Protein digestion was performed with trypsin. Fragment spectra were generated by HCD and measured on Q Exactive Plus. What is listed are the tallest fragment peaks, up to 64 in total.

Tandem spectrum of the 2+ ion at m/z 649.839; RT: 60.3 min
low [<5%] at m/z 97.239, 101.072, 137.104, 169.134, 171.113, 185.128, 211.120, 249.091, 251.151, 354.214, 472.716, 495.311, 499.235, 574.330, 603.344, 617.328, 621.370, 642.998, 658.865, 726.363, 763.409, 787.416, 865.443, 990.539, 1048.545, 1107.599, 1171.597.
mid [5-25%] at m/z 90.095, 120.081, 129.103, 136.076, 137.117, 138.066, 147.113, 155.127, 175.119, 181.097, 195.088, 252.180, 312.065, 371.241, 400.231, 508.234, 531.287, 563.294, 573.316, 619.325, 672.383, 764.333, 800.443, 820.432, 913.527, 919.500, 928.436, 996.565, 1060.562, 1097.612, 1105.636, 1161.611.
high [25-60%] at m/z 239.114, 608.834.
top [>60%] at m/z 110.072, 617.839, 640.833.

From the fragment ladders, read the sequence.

The precursor at m/z 649.839 with charge 2+ has a neutral mass of 1297.663 Da.

y ions in order from the C-terminus, measured from water plus a proton (19.018):
y1 175.119: +156.101 = R
y3 371.241: +196.122 = possibly P + V
y ion 573.316: +202.075 = possibly A + M, or D + S
y ion 672.383: +99.067 = V
y ion 800.443: +128.060 = Q
y ion 913.527: +113.084 = L/I
y ion 1060.562: +147.035 = M(+15.99)
y ion 1161.611: +101.049 = T
From the final y ion to the whole peptide (MH+): 137.06 = H

b ions: N-terminus first, starting mass one proton (1.007):
b2 239.114: +238.107 = possibly H + T
b4 499.235: +260.121 = possibly L/I + M(+15.99), or P + Y
b6 726.363: +227.128 = possibly A + R, or L/I + N, or Q + V
b ion 928.436: +202.073 = possibly A + M, or D + S
Step from the final b ion to the whole peptide (MH+ - H2O): 352.22 = a gap (residues unknown)

The steps fix HTM[+15.9949]LQV[gap 202.073][gap 196.122]R, where a mass stands for residues that they leave open. L is written for L/I.

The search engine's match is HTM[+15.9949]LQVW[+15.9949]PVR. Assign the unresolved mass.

The gap of 202.073 is W[+15.9949], calculated 202.074.
The gap of 196.122 is PV, calculated 196.121.
The whole peptide comes to 1297.660 Da, against 1297.663 measured.

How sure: 0.90
Labelled peaks: 640.833 = parent-H2O²⁺, 110.072 = immonium H, 617.839 = parent-CH4SO²⁺, 239.114 = b2, 371.241 = y3, 175.119 = y1, 1060.562 = y8, 996.565 = y8-CH4SO, 913.527 = y7, 1161.611 = y9, 1097.612 = y9-CH4SO, 800.443 = y6, 573.316 = y4, 563.294 = b5-CH4SO, 672.383 = y5, 928.436 = b7, 211.120 = a2, 101.072 = immonium Q, 354.214 = y3-NH3, 726.363 = b6, 249.091 = int. TM[+15.9949], 499.235 = b4